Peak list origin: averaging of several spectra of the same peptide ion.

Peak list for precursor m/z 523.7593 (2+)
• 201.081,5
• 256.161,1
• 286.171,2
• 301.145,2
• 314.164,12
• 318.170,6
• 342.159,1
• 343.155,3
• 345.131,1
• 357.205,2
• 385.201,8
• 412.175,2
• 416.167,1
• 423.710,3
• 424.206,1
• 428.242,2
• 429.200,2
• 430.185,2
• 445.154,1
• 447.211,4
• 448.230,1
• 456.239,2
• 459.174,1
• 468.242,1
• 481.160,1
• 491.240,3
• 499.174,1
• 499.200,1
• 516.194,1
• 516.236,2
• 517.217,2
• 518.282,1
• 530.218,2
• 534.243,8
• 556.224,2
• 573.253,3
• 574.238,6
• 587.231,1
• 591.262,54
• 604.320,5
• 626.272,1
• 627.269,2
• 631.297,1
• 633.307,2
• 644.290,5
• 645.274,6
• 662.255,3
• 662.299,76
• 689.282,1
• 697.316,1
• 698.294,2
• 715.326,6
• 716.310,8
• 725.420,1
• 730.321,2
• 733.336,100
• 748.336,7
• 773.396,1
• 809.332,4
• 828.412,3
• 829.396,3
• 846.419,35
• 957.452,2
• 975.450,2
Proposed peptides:
1) AEIAAGSENGK (confidence 99%)
Cleavages seen: 8 of 10
Source protein: Adenylate kinase, chloroplastic (ADK1, P43188)
Position in protein: 42-52
Taxon: Zea mays
Residues the ladder does not order: N9-K11
Fragment ions:
y3	318.170
y4	447.211
y5	534.243
y6	591.262
y7	662.299
y8	733.336
y9	846.419
y9 2+	423.710
y10	975.450
b2	201.081
b3	314.164
b4	385.201
b5	456.239
y3-NH3	301.145
y4-H2O	429.200
y4-NH3	430.185
y5-H2O	516.236
y5-NH3	517.217
y6-H2O	573.253
y6-NH3	574.238
y7-H2O	644.290
y7-NH3	645.274
y8-H2O	715.326
y8-NH3	716.310
y9-H2O	828.412
y9-NH3	829.396
y10-H2O	957.452
a3	286.171
a4	357.205
a5	428.242
internal IAA	256.161
internal AGSE	345.131
y9 2+ iso1	424.206

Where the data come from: organism=Zea mays. The spectra were recorded with CID fragmentation.